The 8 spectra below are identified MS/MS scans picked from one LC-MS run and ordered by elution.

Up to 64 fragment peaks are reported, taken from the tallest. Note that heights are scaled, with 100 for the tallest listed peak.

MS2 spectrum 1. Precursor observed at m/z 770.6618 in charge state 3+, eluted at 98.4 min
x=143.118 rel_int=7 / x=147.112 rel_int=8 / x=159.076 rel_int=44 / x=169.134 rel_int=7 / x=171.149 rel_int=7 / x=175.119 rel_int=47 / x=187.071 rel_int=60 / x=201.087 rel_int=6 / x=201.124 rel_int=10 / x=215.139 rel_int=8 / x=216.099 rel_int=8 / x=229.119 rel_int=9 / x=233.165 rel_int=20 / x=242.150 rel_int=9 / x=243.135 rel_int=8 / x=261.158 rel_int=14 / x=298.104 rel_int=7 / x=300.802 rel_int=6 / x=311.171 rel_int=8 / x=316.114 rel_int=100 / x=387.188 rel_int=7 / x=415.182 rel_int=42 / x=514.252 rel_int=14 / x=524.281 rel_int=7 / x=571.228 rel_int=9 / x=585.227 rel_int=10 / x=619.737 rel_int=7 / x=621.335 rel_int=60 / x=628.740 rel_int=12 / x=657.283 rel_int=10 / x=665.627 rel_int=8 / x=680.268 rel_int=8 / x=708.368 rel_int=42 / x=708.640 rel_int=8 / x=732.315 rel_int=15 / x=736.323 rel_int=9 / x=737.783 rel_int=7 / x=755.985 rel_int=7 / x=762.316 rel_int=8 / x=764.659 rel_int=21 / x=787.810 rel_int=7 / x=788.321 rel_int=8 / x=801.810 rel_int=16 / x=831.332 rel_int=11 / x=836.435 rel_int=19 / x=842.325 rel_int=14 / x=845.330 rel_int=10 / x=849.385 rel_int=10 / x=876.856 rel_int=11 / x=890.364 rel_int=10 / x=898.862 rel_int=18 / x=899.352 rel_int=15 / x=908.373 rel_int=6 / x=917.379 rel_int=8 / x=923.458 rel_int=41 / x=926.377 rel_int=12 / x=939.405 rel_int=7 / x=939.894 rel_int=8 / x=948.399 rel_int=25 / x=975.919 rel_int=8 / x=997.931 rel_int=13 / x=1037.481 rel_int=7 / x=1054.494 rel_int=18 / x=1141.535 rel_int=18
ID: DAEVVLC(+57.02)GGTESMSQSPYSVR with a calcium ion in place of two protons (+37.947 Da) (unlocalised)
How sure: 90%
Competing matches: none close
Peaks accounted for: y1 = 175.12, y4 = 524.28, y5 = 621.34, y5(2+) = 311.17, y6 = 708.37, y8 = 923.46, y9 = 1054.49, y10 = 1141.54, y14(2+) = 762.32, y15(2+) = 842.33, y16(2+) = 898.86, y17(2+) = 948.40, y18(2+) = 997.93, y18(3+) = 665.63, y19(3+) = 708.64, y20(3+) = 732.32, b2 = 187.07, b3 = 316.11, b4 = 415.18, b5 = 514.25, y9-17 = 1037.48, y17-17(2+) = 939.89, b3-18 = 298.10, a2 = 159.08, a4 = 387.19, p-18(3+) = 764.66, int. AE = 201.09, int. EV-28 = 201.12, int. SQ = 216.10, int. EV = 229.12

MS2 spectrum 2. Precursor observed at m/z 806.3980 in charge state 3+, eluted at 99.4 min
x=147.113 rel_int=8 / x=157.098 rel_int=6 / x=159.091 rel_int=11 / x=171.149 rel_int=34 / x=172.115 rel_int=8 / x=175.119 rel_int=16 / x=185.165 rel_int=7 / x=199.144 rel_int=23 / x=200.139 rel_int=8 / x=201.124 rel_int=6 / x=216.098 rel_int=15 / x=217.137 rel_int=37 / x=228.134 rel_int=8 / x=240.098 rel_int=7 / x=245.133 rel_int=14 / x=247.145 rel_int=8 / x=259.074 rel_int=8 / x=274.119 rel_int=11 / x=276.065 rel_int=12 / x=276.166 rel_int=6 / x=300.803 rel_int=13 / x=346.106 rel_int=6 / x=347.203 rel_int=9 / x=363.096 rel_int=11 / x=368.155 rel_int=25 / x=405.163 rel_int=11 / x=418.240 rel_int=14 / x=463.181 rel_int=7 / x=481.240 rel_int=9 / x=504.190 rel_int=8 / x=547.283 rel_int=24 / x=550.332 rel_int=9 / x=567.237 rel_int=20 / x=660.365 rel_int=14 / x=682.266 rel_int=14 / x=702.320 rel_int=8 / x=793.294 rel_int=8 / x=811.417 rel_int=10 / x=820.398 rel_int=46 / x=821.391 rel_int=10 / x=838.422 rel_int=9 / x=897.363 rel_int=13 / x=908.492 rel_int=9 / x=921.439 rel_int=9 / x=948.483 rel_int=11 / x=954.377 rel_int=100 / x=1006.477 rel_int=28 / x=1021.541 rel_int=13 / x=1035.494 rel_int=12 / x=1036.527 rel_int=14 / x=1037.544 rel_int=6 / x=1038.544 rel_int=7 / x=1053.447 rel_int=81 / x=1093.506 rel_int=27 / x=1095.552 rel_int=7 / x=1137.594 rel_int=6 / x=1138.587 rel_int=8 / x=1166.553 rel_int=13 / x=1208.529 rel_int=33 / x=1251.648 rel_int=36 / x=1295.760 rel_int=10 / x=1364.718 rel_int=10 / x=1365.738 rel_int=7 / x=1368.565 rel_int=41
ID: VVTIHPGGFQTNIVGSQDSW(+31.99)DK
How sure: 85%
Competing matches: none close
Peaks accounted for: y1 = 147.11, y4 = 567.24, y5 = 682.27, y7 = 897.36, y8 = 954.38, y9 = 1053.45, y10 = 1166.55, b2 = 199.14, b5 = 550.33, b9 = 908.49, b11 = 1137.59, b12 = 1251.65, b13 = 1364.72, y3-17 = 463.18, y6-17 = 793.29, a2 = 171.15, immonium W = 159.09

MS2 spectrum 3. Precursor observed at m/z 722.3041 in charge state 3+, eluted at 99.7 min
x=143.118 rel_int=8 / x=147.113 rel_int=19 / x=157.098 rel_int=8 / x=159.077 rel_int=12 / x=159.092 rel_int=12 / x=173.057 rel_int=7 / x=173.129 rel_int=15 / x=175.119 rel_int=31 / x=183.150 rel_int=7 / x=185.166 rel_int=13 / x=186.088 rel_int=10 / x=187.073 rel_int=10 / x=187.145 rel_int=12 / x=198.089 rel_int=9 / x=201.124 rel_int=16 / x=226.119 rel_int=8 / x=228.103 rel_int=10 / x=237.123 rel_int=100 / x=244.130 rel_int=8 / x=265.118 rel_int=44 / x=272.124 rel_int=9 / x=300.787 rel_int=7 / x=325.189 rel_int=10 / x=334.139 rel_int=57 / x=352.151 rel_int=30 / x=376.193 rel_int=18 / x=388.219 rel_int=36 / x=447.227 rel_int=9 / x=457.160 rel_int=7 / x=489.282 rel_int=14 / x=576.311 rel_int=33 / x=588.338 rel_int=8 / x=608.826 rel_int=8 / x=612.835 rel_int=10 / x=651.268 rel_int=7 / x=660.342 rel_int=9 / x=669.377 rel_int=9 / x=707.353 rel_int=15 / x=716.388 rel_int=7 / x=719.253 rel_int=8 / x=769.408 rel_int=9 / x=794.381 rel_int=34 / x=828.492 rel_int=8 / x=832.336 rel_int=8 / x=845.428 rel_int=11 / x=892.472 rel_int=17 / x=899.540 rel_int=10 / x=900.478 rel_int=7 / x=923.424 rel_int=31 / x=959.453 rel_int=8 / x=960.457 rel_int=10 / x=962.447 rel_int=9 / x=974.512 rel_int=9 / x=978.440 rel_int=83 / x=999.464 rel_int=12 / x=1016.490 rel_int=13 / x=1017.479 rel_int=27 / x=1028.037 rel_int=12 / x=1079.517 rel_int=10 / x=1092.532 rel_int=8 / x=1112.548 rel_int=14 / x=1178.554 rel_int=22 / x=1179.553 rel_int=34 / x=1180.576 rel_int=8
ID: N(+0.98)GSYDIGM(+15.99)AC(+57.02)GVESMSLSNR
How sure: 95%
Competing matches: none close
Peaks accounted for: y1 = 175.12, y3 = 376.19, y4 = 489.28, y5 = 576.31, y6 = 707.35, y7 = 794.38, y8 = 923.42, y10 = 1079.52, b2 = 173.06, b6 = 651.27

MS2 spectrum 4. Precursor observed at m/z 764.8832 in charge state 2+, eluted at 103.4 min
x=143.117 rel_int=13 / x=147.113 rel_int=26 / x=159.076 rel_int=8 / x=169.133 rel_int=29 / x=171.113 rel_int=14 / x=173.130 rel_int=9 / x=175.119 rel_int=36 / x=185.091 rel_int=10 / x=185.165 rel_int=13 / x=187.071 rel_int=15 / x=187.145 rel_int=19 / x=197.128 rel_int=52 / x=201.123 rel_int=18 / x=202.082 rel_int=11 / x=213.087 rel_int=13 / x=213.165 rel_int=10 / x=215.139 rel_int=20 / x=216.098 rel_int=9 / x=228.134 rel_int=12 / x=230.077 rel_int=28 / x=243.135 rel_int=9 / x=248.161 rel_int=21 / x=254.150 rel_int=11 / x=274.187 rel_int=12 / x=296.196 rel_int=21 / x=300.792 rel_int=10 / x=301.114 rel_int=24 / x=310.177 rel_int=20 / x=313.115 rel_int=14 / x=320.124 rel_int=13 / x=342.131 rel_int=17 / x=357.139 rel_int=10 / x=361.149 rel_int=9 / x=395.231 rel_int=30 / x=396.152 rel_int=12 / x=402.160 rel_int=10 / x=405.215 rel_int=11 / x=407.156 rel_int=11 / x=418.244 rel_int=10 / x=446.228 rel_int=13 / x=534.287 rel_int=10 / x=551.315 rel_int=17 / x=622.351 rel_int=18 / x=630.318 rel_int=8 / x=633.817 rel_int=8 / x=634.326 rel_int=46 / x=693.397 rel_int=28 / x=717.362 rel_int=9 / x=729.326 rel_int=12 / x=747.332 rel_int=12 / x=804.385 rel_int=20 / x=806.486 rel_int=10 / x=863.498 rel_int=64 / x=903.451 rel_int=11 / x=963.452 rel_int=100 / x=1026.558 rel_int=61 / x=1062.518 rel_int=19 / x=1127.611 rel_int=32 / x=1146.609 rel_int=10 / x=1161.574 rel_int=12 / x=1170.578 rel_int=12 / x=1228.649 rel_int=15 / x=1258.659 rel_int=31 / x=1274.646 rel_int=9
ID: AN(+0.98)NTTYGLAAGVFTK
How sure: 95%
Competing matches: none close
Peaks accounted for: y1 = 147.11, y2 = 248.16, y3 = 395.23, y5 = 551.32, y6 = 622.35, y7 = 693.40, y8 = 806.49, y9 = 863.50, y10 = 1026.56, y11 = 1127.61, y12 = 1228.65, b2 = 187.07, b3 = 301.11, b4 = 402.16, y5-17 = 534.29, a2 = 159.08, int. AGV = 228.13, int. YGLA = 405.22

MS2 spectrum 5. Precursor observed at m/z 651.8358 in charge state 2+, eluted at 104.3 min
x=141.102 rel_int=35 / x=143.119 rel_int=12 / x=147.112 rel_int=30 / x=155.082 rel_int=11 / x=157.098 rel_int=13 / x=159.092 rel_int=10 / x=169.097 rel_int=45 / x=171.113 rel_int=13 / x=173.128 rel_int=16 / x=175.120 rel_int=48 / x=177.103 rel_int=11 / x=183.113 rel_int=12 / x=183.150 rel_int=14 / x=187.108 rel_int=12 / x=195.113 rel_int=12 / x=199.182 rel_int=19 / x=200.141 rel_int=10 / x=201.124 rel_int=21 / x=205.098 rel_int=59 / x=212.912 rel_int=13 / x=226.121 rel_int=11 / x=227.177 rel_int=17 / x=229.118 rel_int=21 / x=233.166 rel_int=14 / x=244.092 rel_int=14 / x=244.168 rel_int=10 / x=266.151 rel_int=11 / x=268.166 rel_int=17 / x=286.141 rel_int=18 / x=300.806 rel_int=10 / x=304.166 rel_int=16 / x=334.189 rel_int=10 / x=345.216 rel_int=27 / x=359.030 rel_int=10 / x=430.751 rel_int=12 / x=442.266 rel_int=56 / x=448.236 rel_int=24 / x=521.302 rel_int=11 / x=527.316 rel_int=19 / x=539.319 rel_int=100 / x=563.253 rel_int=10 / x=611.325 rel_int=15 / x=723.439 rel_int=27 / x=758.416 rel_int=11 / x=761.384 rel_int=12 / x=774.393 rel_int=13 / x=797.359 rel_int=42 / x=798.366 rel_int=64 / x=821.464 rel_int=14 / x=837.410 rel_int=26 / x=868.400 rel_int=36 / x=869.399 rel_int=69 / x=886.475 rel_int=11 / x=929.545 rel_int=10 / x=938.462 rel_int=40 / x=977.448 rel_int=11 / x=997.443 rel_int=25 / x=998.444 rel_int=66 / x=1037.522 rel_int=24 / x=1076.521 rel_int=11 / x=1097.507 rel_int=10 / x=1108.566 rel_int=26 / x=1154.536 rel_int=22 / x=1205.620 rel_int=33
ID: PPAVTGSLEFER
How sure: 99%
Competing matches: none close
Peaks accounted for: y1 = 175.12, y2 = 304.17, y7 = 837.41, y8 = 938.46, y9 = 1037.52, y10 = 1108.57, y11 = 1205.62, b2 = 195.11, b3 = 266.15, y4-17 = 563.25, b2-18 = 177.10

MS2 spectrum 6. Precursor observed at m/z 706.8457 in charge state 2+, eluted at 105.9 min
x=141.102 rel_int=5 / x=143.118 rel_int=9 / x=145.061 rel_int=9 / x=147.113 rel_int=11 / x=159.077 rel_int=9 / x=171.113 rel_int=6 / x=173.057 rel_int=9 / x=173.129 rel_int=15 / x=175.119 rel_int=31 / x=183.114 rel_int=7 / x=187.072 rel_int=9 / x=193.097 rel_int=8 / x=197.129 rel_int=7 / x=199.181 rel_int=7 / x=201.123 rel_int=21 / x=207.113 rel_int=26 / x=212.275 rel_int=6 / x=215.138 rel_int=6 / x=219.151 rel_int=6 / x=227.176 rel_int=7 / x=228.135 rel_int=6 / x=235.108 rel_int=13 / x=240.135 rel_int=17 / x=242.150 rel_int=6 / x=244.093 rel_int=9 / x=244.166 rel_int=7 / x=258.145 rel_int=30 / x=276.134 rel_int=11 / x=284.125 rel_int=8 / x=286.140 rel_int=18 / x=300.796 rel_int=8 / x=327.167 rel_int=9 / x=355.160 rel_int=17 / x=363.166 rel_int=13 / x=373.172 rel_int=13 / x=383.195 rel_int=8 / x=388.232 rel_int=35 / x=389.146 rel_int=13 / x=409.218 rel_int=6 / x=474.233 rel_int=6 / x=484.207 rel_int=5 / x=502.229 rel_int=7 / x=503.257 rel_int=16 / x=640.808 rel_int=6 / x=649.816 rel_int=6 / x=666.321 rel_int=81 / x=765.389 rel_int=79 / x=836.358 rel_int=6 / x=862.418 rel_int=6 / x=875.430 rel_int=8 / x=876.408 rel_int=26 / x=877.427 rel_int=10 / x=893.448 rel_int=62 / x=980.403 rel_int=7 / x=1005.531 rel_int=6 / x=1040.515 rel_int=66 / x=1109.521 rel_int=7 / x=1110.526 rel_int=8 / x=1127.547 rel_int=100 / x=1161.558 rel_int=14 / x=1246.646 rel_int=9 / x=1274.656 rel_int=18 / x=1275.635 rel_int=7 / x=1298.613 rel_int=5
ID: N(+0.98)GISFQVYDNVR
How sure: 98%
Competing matches: none close
Peaks accounted for: y1 = 175.12, y3 = 388.23, y4 = 503.26, y5 = 666.32, y6 = 765.39, y6(2+) = 383.20, y7 = 893.45, y8 = 1040.52, y9 = 1127.55, b2 = 173.06, b3 = 286.14, b4 = 373.17, y7-18 = 875.43, y9-17 = 1110.53, b4-18 = 355.16, b5-18 = 502.23, a2 = 145.06, a3 = 258.15, int. GI-28 = 143.12, int. GI = 171.11, int. IS-28 = 173.13, int. IS-18 = 183.11, int. IS = 201.12, int. SF-28 = 207.11, int. QV = 228.14, int. SF = 235.11, int. FQ = 276.13, int. SFQ = 363.17

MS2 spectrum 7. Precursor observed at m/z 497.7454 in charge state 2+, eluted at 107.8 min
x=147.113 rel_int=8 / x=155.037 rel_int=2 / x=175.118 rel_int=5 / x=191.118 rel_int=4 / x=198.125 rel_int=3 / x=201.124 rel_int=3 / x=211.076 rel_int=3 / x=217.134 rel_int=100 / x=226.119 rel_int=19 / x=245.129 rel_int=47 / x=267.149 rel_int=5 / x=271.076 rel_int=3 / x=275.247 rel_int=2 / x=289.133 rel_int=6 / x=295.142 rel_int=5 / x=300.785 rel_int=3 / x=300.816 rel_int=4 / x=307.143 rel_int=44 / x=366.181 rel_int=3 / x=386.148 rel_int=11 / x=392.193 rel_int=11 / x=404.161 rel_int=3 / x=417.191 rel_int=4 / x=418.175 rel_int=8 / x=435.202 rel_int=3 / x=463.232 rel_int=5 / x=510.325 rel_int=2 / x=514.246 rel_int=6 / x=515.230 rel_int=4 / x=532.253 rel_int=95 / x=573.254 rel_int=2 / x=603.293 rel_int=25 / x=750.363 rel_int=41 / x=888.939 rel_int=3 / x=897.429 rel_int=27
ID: PFFAPQC(+57.02)K
How sure: 99%
Competing matches: none close
Peaks accounted for: y1 = 147.11, y2 = 307.14, y3 = 435.20, y4 = 532.25, y5 = 603.29, y6 = 750.36, y7 = 897.43, b2 = 245.13, b3 = 392.19, b4 = 463.23, y2-18 = 289.13, y3-18 = 417.19, y3-17 = 418.18, y4-18 = 514.25, y4-17 = 515.23, a2 = 217.13, int. PQ-28 = 198.13, int. PQ = 226.12, int. FF-28 = 267.15, int. FF = 295.14, int. FFA = 366.18, int. PQC(+57.02) = 386.15

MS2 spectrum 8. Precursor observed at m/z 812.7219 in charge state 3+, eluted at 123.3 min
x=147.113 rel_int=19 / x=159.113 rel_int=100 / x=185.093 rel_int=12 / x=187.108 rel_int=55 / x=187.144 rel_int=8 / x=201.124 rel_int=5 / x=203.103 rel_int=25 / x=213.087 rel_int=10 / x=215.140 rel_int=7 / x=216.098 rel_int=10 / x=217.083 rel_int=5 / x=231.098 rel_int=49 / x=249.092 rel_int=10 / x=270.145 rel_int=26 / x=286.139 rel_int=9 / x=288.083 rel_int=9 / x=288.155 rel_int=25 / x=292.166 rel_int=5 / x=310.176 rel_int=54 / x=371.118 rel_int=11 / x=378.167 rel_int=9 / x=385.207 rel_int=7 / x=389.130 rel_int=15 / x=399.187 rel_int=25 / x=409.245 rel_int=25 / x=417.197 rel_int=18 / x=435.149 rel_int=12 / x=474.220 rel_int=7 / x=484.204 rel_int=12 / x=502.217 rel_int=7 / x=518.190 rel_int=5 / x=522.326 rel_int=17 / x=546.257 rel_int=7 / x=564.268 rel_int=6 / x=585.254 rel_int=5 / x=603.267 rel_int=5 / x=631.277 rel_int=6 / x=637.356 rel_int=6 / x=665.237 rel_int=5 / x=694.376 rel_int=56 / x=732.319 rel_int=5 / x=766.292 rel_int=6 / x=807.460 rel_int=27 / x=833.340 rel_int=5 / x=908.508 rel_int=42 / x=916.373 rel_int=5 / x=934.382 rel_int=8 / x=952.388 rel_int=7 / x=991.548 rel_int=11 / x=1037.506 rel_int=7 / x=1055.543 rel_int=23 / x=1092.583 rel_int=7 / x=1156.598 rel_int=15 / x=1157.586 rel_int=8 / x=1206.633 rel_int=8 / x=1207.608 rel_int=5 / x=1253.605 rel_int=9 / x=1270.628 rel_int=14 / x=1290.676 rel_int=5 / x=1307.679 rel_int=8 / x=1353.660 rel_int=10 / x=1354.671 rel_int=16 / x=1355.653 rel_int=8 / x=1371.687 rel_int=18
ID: SVTEFN(+0.98)GDTITNTM(+15.99)TLGDIVYK
How sure: 90%
Competing matches: none close
Peaks accounted for: y1 = 147.11, y2 = 310.18, y3 = 409.25, y4 = 522.33, y5 = 637.36, y6 = 694.38, y7 = 807.46, y8 = 908.51, y9 = 1055.54, y10 = 1156.60, y11 = 1270.63, y12 = 1371.69, b2 = 187.11, b3 = 288.16, b4 = 417.20, b5 = 564.27, b9 = 952.39, y2-18 = 292.17, y9-64 = 991.55, y11-64 = 1206.63, y11-17 = 1253.61, y12-64 = 1307.68, y12-18 = 1353.66, b3-18 = 270.15, b4-18 = 399.19, b5-18 = 546.26, b9-18 = 934.38, a2 = 159.11, int. TI-28 = 187.14, int. VT = 201.12, int. TE-28 = 203.10, int. TE-18 = 213.09, int. TI = 215.14, int. TN = 216.10, int. DT = 217.08, int. TE = 231.10, int. TM(+15.99) = 249.09, int. LGD = 286.14, int. N(+0.98)GD = 288.08, int. TEF = 378.17, int. GDIV = 385.21, int. N(+0.98)GDT = 389.13, int. FN(+0.98)GD = 435.15, y12-18+i = 1354.67

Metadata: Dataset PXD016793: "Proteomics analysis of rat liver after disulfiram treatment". The biological source of the sample is Rattus norvegicus. Experimental condition: strain: Sprague-Dawley; material: liver; treatment: disulfiram; dose: 100 mg/kg body weight; medium: standard diet; time: 12 weeks. enzyme=trypsin. Fragment spectra were generated by HCD and measured on Q Exactive.